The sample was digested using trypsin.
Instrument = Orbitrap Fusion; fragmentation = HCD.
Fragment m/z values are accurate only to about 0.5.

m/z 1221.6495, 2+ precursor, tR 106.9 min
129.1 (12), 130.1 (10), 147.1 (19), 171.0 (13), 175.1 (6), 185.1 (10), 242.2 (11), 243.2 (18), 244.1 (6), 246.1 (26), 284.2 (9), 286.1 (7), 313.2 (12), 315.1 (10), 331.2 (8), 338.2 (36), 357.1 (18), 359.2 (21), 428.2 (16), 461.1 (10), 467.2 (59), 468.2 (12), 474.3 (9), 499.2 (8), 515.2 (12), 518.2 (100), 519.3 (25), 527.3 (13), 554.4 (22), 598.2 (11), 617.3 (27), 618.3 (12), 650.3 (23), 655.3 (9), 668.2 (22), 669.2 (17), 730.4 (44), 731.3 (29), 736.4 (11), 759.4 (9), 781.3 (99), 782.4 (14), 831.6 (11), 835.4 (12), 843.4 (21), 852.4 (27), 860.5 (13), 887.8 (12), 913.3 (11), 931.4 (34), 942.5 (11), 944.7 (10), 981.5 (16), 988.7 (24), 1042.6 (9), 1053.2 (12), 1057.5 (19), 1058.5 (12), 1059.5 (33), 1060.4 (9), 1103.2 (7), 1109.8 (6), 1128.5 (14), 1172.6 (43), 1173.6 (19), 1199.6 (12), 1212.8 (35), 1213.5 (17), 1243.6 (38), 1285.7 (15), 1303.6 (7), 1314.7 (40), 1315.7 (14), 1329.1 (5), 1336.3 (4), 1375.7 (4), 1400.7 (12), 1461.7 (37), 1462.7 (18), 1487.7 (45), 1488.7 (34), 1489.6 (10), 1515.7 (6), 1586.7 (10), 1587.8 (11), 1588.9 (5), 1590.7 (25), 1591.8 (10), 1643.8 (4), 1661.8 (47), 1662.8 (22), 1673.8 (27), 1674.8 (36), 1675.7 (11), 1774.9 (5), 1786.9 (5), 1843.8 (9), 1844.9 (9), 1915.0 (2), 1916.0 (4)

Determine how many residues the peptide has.
The peptide has 22 residues.

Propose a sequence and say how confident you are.
[-17.0265]-QLLESNIAEFAALQATREDIVK [near certain]

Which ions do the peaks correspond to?
y_1-H2O 129.1; y_1 147.1; y_2 246.1; b_3 338.2; y_3 359.2; b_4 467.2; b_4 M+1 468.2; y_4 474.3; b_6-H2O 650.3; b_6 668.2; y_6 759.4; b_7 781.3; b_7 M+1 782.4; y_15++ 831.6; b_8-NH3 835.4; y_7-NH3 843.4; b_8 852.4; y_7 860.5; y_8 931.4; b_9 981.5; y_18++ 988.7; b_19++ or y_9-NH3 1042.6; y_19++ 1053.2; y_9 1059.5; y_9 M+1 1060.4; y_20++ 1109.8; b_10 1128.5; y_10 1172.6; y_10 M+1 1173.6; b_11 1199.6; precursor-H2O++ 1212.8; y_11 1243.6; y_12 1314.7; y_12 M+1 1315.7; y_13 1461.7; y_13 M+1 1462.7; y_14 1590.7; y_14 M+1 1591.8; y_15-H2O 1643.8; y_15 1661.8; y_15 M+1 1662.8; y_16 1774.9

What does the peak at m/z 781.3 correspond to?
Peak m/z 781.3 -> b_7: the first 7 residues (QLLESNI), charge 1+.

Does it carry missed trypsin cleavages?
Cleavage was missed after R17, for a total of 1.

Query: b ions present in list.
b3, b4, b6, b7, b8, b9, b10 and b11.

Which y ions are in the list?
y1, y2, y3, y4, y6, y7, y8, y9, y10, y11, y12, y13, y14, y15, y16, y18, y19 and y20.